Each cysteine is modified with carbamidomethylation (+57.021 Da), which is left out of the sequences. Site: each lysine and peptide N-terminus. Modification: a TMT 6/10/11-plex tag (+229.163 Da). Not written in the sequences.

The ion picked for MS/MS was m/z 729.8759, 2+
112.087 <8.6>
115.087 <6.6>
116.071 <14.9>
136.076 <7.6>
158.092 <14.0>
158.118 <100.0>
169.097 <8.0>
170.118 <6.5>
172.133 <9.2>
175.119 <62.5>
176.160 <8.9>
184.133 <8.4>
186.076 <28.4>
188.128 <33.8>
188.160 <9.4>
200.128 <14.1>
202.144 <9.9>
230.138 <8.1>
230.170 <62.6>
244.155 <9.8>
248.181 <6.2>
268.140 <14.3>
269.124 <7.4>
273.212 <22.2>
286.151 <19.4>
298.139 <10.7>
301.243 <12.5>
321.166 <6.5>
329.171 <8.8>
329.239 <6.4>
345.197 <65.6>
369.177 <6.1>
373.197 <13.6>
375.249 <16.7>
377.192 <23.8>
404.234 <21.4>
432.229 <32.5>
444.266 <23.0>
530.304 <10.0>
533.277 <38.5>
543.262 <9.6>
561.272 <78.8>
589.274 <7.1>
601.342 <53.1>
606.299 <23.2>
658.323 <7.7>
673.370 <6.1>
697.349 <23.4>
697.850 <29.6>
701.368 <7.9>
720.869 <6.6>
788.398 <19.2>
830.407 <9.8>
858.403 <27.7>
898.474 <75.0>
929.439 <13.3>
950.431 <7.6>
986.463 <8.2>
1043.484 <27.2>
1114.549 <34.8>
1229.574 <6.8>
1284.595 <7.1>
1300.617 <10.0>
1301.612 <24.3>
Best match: DSEPAEAGGIQR
ID confidence: 99%
Other contenders: none close
Mods: only the fixed ones; Formula: C57[13C]4H100N17[15N]O23; Theoretical neutral mass: 1457.7313 Da; Precursor mass error: +4.1 ppm; Explained intensity: 54%; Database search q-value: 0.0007; Protein match: Sorting nexin-9 (Snx9, Q91VH2); Protein positions: 180-191; Residues whose order the peaks leave open: A5-E6, I10-Q11
Fragment matches: 175.119 = y1 +R, 530.304 = y5, 601.342 = y6 +A, 898.474 = y9 +PAE, 1114.549 = y11 +SE, 345.197 = b1 +D, 432.229 = b2 +S, 561.272 = b3 +E, 658.323 = b4 +P, 858.403 = b6 +AE, 929.439 = b7 +A, 986.463 = b8 +G, 1043.484 = b9 +G, 158.092 = y1-NH3, 286.151 = y2-NH3, 543.262 = b3-H2O, 404.234 = a2, 533.277 = a3, 830.407 = a6, 720.869 = p-H2O(2+), 169.097 = int. PA, 298.139 = int. EPA, 369.177 = int. PAEA, 112.087 = R-NH3 immonium, 230.170 = whole tag

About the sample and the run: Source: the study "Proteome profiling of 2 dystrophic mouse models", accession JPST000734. The sample derives from Mus musculus. Experimental condition: strain: C57BL/6 background; material: tibialis anterior muscle; health: mixed: healthy and Duchenne muscular dystrophy models; time: 16 weeks of age; multiplexed genotypes: wild type, mdx, mdx52 (3 mice each); fraction: IEF fraction 20. enzyme=trypsin. Fragment spectra were generated by HCD and measured on Q Exactive.